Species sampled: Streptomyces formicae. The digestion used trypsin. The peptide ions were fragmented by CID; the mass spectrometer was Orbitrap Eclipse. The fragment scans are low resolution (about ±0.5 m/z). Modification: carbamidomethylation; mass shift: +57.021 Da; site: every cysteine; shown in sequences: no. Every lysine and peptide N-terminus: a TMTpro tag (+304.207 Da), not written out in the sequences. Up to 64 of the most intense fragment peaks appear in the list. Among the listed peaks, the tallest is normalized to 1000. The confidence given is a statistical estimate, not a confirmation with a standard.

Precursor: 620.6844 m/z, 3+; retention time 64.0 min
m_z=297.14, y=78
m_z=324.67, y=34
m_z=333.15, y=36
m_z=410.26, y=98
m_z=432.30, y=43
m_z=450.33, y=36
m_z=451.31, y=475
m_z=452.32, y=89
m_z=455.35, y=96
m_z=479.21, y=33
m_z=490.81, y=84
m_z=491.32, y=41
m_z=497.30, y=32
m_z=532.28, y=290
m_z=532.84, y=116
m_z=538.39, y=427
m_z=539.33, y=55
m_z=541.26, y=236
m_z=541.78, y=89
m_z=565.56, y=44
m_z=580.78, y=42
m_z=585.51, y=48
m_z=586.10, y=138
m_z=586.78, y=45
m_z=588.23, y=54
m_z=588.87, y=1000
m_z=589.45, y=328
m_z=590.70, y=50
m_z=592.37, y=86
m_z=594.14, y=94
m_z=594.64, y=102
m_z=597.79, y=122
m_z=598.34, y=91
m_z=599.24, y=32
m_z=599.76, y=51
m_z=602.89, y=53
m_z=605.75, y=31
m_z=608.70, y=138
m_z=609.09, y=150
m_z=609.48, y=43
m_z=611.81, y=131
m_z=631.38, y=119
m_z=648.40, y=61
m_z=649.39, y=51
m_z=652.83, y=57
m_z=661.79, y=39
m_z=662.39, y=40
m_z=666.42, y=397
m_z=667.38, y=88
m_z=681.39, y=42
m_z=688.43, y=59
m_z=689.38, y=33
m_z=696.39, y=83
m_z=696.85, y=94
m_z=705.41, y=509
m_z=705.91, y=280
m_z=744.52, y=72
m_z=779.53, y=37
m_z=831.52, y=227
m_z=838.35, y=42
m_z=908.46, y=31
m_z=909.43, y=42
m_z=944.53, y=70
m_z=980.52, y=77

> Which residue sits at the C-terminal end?
K, that is, lysine.

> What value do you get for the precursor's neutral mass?
Take the m/z, subtract 1.00728, multiply what remains by 3, and you get 1859.031 Da.

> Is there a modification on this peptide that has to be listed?
Yes. Modification entry: oxidation on M1.

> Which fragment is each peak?
y1 (451.31), b6++ (455.35), b7++ (490.81), b8-H2O++ (532.28), y2 (538.39), b8++ (541.26), b9-H2O++ (588.87), b9++ (597.79), y3-H2O (648.40), y3 (666.42), y3 M+1 (667.38), y4 (779.53), b5 (838.35), b6 (909.43), b7 (980.52)

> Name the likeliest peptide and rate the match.
M(ox)SDLAAATLQSK (99%)